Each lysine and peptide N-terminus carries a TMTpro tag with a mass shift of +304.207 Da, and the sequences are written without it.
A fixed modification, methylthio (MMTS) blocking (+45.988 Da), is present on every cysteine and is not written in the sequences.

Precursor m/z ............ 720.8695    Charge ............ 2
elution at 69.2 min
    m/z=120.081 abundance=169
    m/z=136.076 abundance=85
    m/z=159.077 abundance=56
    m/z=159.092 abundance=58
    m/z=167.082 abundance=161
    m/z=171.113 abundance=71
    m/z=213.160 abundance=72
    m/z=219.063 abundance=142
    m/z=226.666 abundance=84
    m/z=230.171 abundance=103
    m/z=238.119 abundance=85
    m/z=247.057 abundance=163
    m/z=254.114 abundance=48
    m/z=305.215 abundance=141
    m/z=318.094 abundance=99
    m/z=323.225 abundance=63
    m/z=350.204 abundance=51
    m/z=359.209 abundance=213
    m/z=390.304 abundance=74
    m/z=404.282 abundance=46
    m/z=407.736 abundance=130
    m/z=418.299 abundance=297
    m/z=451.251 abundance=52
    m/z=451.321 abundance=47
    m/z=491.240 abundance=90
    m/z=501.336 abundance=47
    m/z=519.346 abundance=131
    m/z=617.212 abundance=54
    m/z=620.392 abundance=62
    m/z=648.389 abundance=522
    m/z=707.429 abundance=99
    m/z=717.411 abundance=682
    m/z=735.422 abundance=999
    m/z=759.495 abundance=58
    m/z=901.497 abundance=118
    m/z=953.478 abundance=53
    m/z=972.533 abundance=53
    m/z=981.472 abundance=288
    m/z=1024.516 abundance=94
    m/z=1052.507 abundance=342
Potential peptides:
  LTESPCALVAS, 0.99
Mods: only the fixed ones; Formula: C55[13C]7H106N12[15N]2O20S2; Monoisotopic mass: 1439.7325 Da; Share of listed intensity explained: 71%; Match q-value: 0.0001; From protein: Endoplasmin (HSP90B1, P14625); Location: 640-650; Protein's organism: Homo sapiens; Observed mass: 1439.724 Da; Termini: one end was not made by the enzyme; Stretches of unproven order: P5-C6, L8-S11
Peak identities:
    m/z=120.081 abundance=169 ion=?
    m/z=136.076 abundance=85 ion=?
    m/z=159.077 abundance=56 ion=y2-H2O
    m/z=159.092 abundance=58 ion=?
    m/z=167.082 abundance=161 ion=?
    m/z=171.113 abundance=71 ion=internal VA
    m/z=213.160 abundance=72 ion=internal LV
    m/z=219.063 abundance=142 ion=internal PC-CO
    m/z=226.666 abundance=84 ion=?
    m/z=230.171 abundance=103 ion=?
    m/z=238.119 abundance=85 ion=?
    m/z=247.057 abundance=163 ion=internal PC
    m/z=254.114 abundance=48 ion=?
    m/z=305.215 abundance=141 ion=whole tag
    m/z=318.094 abundance=99 ion=internal PCA
    m/z=323.225 abundance=63 ion=?
    m/z=350.204 abundance=51 ion=?
    m/z=359.209 abundance=213 ion=?
    m/z=390.304 abundance=74 ion=a1
    m/z=404.282 abundance=46 ion=?
    m/z=407.736 abundance=130 ion=?
    m/z=418.299 abundance=297 ion=b1
    m/z=451.251 abundance=52 ion=?
    m/z=451.321 abundance=47 ion=?
    m/z=491.240 abundance=90 ion=?
    m/z=501.336 abundance=47 ion=b2-H2O
    m/z=519.346 abundance=131 ion=b2
    m/z=617.212 abundance=54 ion=?
    m/z=620.392 abundance=62 ion=a3
    m/z=648.389 abundance=522 ion=b3
    m/z=707.429 abundance=99 ion=a4
    m/z=717.411 abundance=682 ion=b4-H2O
    m/z=735.422 abundance=999 ion=b4
    m/z=759.495 abundance=58 ion=?
    m/z=901.497 abundance=118 ion=?
    m/z=953.478 abundance=53 ion=a6
    m/z=972.533 abundance=53 ion=?
    m/z=981.472 abundance=288 ion=b6
    m/z=1024.516 abundance=94 ion=a7
    m/z=1052.507 abundance=342 ion=b7

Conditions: Sample organism: Homo sapiens. Enzymatic digestion was performed using trypsin. Instrument = Orbitrap Exploris 480; fragmentation = HCD.